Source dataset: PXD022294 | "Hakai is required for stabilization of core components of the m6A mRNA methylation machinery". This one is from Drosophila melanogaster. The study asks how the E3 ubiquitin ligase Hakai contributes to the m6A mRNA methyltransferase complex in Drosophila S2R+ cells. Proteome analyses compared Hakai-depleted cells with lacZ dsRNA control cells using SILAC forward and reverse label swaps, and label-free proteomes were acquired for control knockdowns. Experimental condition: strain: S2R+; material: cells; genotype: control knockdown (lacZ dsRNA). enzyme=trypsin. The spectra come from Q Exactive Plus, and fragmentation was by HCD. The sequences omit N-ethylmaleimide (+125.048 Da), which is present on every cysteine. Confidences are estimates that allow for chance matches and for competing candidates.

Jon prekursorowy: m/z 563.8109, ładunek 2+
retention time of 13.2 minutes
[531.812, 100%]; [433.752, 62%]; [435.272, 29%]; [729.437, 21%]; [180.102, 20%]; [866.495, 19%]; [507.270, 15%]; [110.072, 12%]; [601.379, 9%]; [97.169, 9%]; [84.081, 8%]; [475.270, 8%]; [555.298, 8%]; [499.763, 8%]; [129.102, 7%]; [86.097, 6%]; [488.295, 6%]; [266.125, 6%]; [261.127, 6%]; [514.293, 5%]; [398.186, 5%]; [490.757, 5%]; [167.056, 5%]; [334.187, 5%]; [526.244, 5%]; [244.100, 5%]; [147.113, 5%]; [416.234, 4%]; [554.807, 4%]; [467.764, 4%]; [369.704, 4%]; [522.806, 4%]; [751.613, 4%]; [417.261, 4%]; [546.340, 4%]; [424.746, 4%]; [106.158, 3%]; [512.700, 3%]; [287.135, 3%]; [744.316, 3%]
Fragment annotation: 147.113 -> y1, 417.261 -> y3, 488.295 -> y4, 601.379 -> y5, 729.437 -> y6, 866.495 -> y7, 433.752 -> y7²⁺, 507.270 -> y8²⁺, 261.127 -> b2, 398.186 -> b3, 526.244 -> b4, 490.757 -> b8²⁺, 129.102 -> y1-H2O, 475.270 -> y8-CH4SO²⁺, 334.187 -> b3-CH4SO, 531.812 -> prec-CH4SO²⁺, 554.807 -> prec-H2O²⁺, 555.298 -> prec-NH3²⁺, 266.125 -> internal HQ, 84.081 -> imm K-NH3, 86.097 -> imm L/I, 110.072 -> imm H
Possible peptides:
1) LM[+15.9949]HQLANRK - 99%
Modified residues: oxidation on M2
Molecular formula: C47H83N17O13S
Calculated mass: 1125.6077 Da
Precursor mass error: -0.4 ppm
Explained intensity: 73%
Source protein: Nuclear pore complex protein Nup205 (Nup205, Q8IQV9)
Position in protein: 267-275
Protein's organism: Drosophila melanogaster
Neutral mass: 1125.607 Da